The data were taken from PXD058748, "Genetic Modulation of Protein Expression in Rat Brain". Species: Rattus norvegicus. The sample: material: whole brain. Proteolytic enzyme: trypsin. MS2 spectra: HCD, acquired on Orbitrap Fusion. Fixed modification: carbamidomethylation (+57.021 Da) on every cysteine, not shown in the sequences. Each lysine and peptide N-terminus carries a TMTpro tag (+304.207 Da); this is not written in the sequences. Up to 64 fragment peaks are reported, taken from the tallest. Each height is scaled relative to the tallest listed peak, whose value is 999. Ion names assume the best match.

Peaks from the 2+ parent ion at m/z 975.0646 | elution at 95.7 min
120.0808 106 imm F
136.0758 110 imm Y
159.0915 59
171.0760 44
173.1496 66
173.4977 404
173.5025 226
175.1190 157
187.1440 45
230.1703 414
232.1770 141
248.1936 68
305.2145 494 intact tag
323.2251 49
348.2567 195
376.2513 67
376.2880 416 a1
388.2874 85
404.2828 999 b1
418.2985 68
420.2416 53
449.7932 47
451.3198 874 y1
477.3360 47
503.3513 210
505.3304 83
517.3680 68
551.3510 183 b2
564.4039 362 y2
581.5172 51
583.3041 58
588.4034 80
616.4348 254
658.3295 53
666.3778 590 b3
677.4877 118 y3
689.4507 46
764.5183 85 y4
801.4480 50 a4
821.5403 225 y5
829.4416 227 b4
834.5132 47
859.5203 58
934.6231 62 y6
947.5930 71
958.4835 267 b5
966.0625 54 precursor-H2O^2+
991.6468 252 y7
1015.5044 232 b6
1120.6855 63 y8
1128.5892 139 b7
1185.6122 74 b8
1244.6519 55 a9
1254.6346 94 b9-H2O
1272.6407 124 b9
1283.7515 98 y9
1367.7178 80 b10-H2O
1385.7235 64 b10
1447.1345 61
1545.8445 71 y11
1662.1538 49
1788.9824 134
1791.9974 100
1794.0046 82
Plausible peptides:
#1 VFDYEGLGSLLK (99%)
Mods: only the fixed ones | Formula: C79[13C]14H147N15[15N]4O25 | Cleavages seen: 11 of 11 | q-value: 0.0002 | Precursor neutral mass: 1948.115 Da | Order not shown by the fragments: none